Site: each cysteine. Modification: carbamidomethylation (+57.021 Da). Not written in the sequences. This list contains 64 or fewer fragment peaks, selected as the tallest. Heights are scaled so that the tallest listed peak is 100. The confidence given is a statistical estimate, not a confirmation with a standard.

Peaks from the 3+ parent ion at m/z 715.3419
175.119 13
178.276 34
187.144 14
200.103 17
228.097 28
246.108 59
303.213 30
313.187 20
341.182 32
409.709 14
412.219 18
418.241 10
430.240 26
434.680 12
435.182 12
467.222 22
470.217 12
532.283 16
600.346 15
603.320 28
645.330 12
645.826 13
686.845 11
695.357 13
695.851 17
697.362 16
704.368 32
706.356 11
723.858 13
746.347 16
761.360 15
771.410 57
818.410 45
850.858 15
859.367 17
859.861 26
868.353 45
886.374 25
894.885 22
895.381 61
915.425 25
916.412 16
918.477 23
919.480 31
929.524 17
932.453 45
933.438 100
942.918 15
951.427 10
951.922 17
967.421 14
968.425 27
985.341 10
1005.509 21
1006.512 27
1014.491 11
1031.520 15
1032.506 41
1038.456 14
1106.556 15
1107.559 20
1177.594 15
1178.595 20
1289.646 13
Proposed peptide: ASGAHQSNDVATSFGNGLGPTR
How sure: 90%
Mods: none | Theoretical neutral mass: 2143.0043 Da | Precursor mass error: -0.2 ppm | Matched intensity: 23% | Cleavages seen: 9 of 21 | Protein: DDK kinase regulatory subunit DBF4 (DBF4, P32325) | Protein positions: 495-516 | Organism: Saccharomyces cerevisiae | Neutral mass: 2143.004 Da | Order not shown by the fragments: A1-D9, G15-N16, G17-L18, G19-T21
Annotated peaks:
- 175.119: y1 +R
- 430.240: y4 +GPT
- 600.346: y6 +GL
- 771.410: y8 +GN
- 918.477: y9 +F
- 1005.509: y10 +S
- 1106.556: y11 +T
- 1177.594: y12 +A
- 868.353: b9
- 434.680: b9++
- 967.421: b10 +V
- 1038.456: b11 +A
- 697.362: y7-NH3
- 435.182: b9++ iso1
- 1107.559: y11 iso1
- 1178.595: y12 iso1

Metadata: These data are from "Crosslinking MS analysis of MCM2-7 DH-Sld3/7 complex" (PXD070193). The sample was sourced from Saccharomyces cerevisiae. Recorded for this sample: run type: fraction series; material: purified MCM2-7 double hexamer-Sld3/Sld7 protein complex; treatment: BS3 crosslinking; dose: 5 mM BS3; extract: tryptic peptides, size exclusion enriched crosslinked peptides; fraction: SEC fraction 10. Proteins were cut into peptides with trypsin. Data were collected on Orbitrap Fusion Lumos.